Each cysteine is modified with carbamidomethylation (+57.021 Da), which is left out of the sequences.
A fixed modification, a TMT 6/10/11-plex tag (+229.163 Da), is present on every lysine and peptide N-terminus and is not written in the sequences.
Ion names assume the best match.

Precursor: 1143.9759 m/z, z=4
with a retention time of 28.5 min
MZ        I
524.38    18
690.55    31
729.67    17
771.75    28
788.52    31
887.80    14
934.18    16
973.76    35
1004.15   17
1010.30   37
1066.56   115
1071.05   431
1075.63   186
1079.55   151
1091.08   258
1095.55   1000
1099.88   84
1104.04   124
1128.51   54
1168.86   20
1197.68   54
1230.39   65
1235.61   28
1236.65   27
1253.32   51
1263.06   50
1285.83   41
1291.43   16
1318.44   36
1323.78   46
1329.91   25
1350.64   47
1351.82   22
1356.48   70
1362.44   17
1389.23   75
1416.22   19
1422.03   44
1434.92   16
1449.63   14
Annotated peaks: 788.52 (y6) | 1285.83 (y10) | 729.67 (b5) | 973.76 (b7 +ED) | 1235.61 (b9 +M(ox)D) | 690.55 (y6-H3PO4) | 1236.65 (b9+i)
Peptide candidates:
1) VSALEEDM(ox)DDVES(ph)S(ph)EEEEEEDEKLERVPS(ph)PDHR	fair, 65%
2) other	speculative, 35%
Precursor neutral mass: 4571.874 Da

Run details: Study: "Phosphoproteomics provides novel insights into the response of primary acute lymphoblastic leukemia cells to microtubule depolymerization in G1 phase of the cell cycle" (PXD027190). The material is from Homo sapiens. Conditions of this sample: strain: ALL-5 primary acute lymphoblastic leukemia cells; material: cells (G1 phase, elutriated); health: acute lymphoblastic leukemia; medium: Iscove's Modified Dulbecco's Medium with supplements; extract: phosphopeptide enriched (TiO2 and Fe-NTA). Digested with trypsin. Spectra from Orbitrap Fusion Lumos. MS2 resolution: low (0.5 m/z tolerance).